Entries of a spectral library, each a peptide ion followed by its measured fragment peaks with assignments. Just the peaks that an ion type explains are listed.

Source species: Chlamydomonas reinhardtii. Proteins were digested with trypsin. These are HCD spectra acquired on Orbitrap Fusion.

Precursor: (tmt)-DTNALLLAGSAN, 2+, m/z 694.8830
133.0611	149 y(1)
145.0609	13 internal-GS
157.1339	15 internal-AL-CO
159.0768	20 internal-SA
185.1289	38 internal-AL
187.0718	52 y(2)-NH3
198.0878	105 internal-TN-H2O
199.1810	15 internal-LL-CO
204.0984	110 y(2)
216.0985	35 internal-TN
227.1758	23 internal-LL
230.1709	14 whole tag
242.1510	26 internal-LAG
269.1249	60 internal-TNA-H2O
273.1202	12 y(3)-H2O
287.1357	30 internal-TNA
291.1305	26 y(3)
329.1827	12 internal-LAGS
330.1416	39 y(4)-H2O
345.1978	16 b(1)
348.1520	35 y(4)
401.1775	17 y(5)-H2O
419.1897	37 y(5)
446.2464	16 b(2)
532.2774	23 y(6)
560.2894	76 b(3)
603.3318	49 a(4)
631.3266	490 b(4)
716.4172	65 a(5)
744.4112	999 b(5)
829.5015	43 a(6)
840.4711	15 b(6)-NH3
857.4952	970 b(6)
942.5896	16 a(7)
970.5807	196 b(7)
1041.6188	73 b(8)
1098.6381	27 b(9)
1167.6571	11 b(10)-H2O
Match confidence: very strong

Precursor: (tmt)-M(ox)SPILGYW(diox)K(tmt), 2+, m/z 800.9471
230.1706	122 whole tag
376.2757	219 y(1)
377.2044	38 b(1)
400.2392	43 b(2)-CH4SO
464.2359	26 b(2)
594.3492	25 y(2)
610.3733	55 b(4)-CH4SO
674.3715	21 b(4)
723.4622	39 b(5)-CH4SO
757.4158	20 y(3)
768.9460	999 parent-CH4SO^2
787.4521	16 b(5)
791.9432	37 parent-H2O^2
814.4311	83 y(4)
927.5150	53 y(5)
943.5436	36 b(7)-CH4SO
1137.6549	102 y(7)
1161.6173	75 b(8)-CH4SO
1224.6835	48 y(8)
Match confidence: strong

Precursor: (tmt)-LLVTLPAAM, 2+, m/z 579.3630
104.0525	54 imm. M
150.0582	437 y(1)
221.0952	273 y(2)
240.1339	507 internal-PAA
343.2541	237 b(1)
389.1837	255 y(4)
456.3401	273 b(2)
555.4060	312 b(3)
638.4444	521 b(4)-H2O
656.4545	999 b(4)
741.5449	60 a(5)
751.5324	288 b(5)-H2O
769.5381	985 b(5)
937.6259	165 b(7)
Match confidence: very strong

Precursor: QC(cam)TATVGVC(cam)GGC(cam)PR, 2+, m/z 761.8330
101.0712	20 a(1)
133.0423	17 imm. C(cam)
173.0918	25 internal-TA
255.1455	57 y(2)-NH3
256.1290	57 internal-TAT-H2O
261.1014	20 a(2)
271.0861	58 b(2)-H2O
272.0699	64 b(2)-NH3
272.1721	50 y(2)
274.1389	17 internal-TAT
289.0967	96 b(2)
372.1333	54 b(3)-H2O
373.1180	95 b(3)-NH3
390.1440	33 b(3)
415.1772	24 y(3)-NH3
435.1124	18 internal-C(cam)GGC(cam)
443.1711	44 b(4)-H2O
444.1543	34 b(4)-NH3
489.2262	20 y(4)
544.2204	45 b(5)-H2O
545.2043	49 b(5)-NH3
546.2487	94 y(5)
700.3082	22 b(7)-H2O
701.2936	17 b(7)-NH3
706.2769	280 y(6)
752.8280	207 parent-H2O^2
805.3455	105 y(7)
845.3428	27 y(8)-NH3
862.3672	999 y(8)
961.4360	399 y(9)
1045.4639	16 y(10)-NH3
1062.4834	396 y(10)
1115.5101	17 y(11)-H2O
1133.5198	232 y(11)
1216.5620	27 y(12)-H2O
1234.5682	341 y(12)
1394.6055	29 y(13)
Match confidence: very strong

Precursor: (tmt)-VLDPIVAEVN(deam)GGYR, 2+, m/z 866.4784
136.0752	36 imm. Y
175.1191	45 y(1)
230.1708	297 whole tag
301.2440	161 a(1)
329.2388	301 b(1)
414.3274	35 a(2)
442.3222	198 b(2)
452.2259	800 y(4)
510.2927	26 internal-PIVAE
557.3502	999 b(3)
567.2509	183 y(5)
666.3214	137 y(6)
739.4909	30 a(5)
767.4905	106 b(5)
937.5907	96 b(7)
965.4686	68 y(9)
1038.6345	26 a(8)
1066.6353	140 b(8)
1165.7024	65 b(9)
1175.6066	962 y(11)
1280.7283	190 b(10)
1290.6326	130 y(12)
1403.7178	180 y(13)
Match confidence: very strong